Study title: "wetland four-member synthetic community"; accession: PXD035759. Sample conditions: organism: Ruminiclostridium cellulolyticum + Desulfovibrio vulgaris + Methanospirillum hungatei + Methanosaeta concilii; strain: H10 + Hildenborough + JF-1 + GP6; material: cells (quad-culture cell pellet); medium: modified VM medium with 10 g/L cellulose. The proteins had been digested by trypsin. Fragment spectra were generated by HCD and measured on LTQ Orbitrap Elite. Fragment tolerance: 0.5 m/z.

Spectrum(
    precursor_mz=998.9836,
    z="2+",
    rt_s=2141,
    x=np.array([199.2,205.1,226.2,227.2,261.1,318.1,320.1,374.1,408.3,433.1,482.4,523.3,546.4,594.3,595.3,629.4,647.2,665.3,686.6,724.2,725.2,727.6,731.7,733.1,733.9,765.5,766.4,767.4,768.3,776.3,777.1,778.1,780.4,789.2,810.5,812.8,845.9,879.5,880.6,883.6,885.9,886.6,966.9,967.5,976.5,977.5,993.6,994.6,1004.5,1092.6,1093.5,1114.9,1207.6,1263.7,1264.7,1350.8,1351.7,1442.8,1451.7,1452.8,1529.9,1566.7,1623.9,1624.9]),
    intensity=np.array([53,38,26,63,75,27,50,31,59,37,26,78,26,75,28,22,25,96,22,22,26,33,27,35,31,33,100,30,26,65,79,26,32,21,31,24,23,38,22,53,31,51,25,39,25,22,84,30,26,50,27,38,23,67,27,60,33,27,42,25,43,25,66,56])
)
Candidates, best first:
#1 ILM[Oxidation]GDTSGNVNLTAADFNK (0.99)
PTMs: oxidation on M3 | Molecular formula: C84H137N23O31S | Theoretical neutral mass: 1995.9572 Da | Mass error: -2.3 ppm | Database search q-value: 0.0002 | Measured neutral mass: 1995.953 Da | Order not fixed by the main ion series: G8-N9, N18-K19
Fragment ions:
766.4: y(7)
665.3: y(6)
993.6: y(9)
523.3: y(4)
261.1: y(2)
594.3: y(5)
1263.7: y(12)
1623.9: y(16)
227.2: b(2)
1350.8: y(13)
408.3: y(3)
1624.9: y(16) isotope
199.2: a(2)
1092.6: y(10)
1451.7: y(14)
879.5: y(8)
1351.7: y(13) isotope
374.1: b(3)
885.9: y(17)(2+)
994.6: y(9) isotope
767.4: y(7) isotope
595.3: y(5) isotope
1264.7: y(12) isotope
1093.5: y(10) isotope
546.4: b(5)
1004.5: b(10)
1566.7: y(15)
976.5: y(9)-NH3 or a(10)
647.2: b(6)
1452.8: y(14) isotope
812.8: y(16)(2+)
629.4: b(6)-H2O
880.6: y(8) isotope